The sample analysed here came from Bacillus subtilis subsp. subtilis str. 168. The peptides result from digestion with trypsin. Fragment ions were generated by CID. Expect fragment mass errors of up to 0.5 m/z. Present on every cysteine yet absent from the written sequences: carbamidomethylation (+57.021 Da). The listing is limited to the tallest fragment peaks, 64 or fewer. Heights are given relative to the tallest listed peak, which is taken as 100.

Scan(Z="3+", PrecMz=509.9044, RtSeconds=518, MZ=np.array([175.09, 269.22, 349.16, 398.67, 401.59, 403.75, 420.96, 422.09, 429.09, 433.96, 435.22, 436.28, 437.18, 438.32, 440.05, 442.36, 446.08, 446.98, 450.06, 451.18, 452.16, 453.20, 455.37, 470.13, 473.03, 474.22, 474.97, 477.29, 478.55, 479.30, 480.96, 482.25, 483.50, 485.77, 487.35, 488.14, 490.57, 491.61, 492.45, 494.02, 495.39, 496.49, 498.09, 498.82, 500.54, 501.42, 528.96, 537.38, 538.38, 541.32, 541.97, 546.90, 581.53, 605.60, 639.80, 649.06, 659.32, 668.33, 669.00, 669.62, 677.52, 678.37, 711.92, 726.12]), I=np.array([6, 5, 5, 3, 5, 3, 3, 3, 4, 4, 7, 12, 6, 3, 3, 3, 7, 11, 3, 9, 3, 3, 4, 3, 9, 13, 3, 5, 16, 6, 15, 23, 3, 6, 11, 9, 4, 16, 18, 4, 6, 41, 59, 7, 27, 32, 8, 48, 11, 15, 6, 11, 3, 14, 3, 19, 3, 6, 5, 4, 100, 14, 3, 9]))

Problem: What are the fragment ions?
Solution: 349.16 [y3 +SSR], 436.28 [y4 +S], 537.38 [y5 +T], 498.09 [y9^2], 541.32 [y10^2 +S], 605.60 [y11^2 +Q], 649.06 [y12^2 +S], 446.98 [b9^2], 496.49 [b10^2 +V], 546.90 [b11^2 +T], 487.35 [b10-18^2], 677.52 [y13^2 or b14^2], 538.38 [y5+i]

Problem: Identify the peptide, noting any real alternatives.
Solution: SSGSQSSRDVTSSSR (99%)